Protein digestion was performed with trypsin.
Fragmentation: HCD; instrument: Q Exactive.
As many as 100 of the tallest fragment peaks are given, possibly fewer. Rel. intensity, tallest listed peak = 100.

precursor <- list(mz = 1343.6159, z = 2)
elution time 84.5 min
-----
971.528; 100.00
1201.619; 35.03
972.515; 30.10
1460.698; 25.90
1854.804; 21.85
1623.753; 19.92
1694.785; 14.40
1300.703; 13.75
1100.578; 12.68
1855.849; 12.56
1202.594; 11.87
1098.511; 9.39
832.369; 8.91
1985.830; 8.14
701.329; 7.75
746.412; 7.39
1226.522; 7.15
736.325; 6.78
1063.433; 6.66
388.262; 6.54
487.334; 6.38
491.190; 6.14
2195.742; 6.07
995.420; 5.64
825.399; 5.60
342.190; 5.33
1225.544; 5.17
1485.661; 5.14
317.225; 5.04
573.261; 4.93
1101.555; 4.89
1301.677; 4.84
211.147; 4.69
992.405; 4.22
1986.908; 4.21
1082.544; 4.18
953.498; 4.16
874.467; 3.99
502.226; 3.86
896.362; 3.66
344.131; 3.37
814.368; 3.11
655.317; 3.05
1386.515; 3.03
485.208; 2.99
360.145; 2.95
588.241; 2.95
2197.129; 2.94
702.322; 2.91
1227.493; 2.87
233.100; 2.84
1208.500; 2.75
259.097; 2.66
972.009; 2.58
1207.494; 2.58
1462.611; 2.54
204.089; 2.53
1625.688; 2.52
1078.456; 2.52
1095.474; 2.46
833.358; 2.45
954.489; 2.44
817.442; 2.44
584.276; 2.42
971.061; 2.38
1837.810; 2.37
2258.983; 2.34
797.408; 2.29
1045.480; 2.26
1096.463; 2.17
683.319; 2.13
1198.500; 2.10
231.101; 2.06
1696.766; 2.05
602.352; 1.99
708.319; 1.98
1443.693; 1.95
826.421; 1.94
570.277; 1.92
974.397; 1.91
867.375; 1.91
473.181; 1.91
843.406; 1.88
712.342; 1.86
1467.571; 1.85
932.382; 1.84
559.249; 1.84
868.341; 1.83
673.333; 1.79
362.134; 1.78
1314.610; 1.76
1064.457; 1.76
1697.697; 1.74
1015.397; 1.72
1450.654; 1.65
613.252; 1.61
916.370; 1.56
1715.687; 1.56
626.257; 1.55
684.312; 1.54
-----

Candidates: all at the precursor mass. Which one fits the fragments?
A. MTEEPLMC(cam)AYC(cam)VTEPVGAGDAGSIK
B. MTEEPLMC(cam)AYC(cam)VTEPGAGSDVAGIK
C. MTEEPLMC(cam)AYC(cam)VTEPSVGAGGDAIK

Pick B, MTEEPLMC(cam)AYC(cam)VTEPGAGSDVAGIK.

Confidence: 0.99
Interpreted peaks: 317.225 is y3 | 388.262 is y4 | 487.334 is y5 | 602.352 is y6 | 746.412 is y8 | 817.442 is y9 | 874.467 is y10 | 971.528 is y11 | 1100.578 is y12 | 1201.619 is y13 | 1300.703 is y14 | 1460.698 is y15 | 1623.753 is y16 | 1694.785 is y17 | 1854.804 is y18 | 1098.511 is y21^2 | 233.100 is b2 | 362.134 is b3 | 491.190 is b4 | 588.241 is b5 | 701.329 is b6 | 832.369 is b7 | 992.405 is b8 | 1063.433 is b9 | 1226.522 is b10 | 1386.515 is b11 | 1715.687 is b14 | 953.498 is y11-H2O | 954.489 is y11-NH3 | 1082.544 is y12-H2O | 1443.693 is y15-NH3 | 1837.810 is y18-NH3 | 344.131 is b3-H2O | 473.181 is b4-H2O | 683.319 is b6-H2O | 814.368 is b7-H2O | 974.397 is b8-H2O | 1208.500 is b10-H2O | 1467.571 is b12-H2O | 1697.697 is b14-H2O | 1198.500 is a10 | 211.147 is int(PL) | 231.101 is int(TE) | 259.097 is int(EE) | 342.190 is int(PLM) | 360.145 is int(TEE) | 573.261 is int(PLMC(cam)A) | 736.325 is int(PLMC(cam)AY)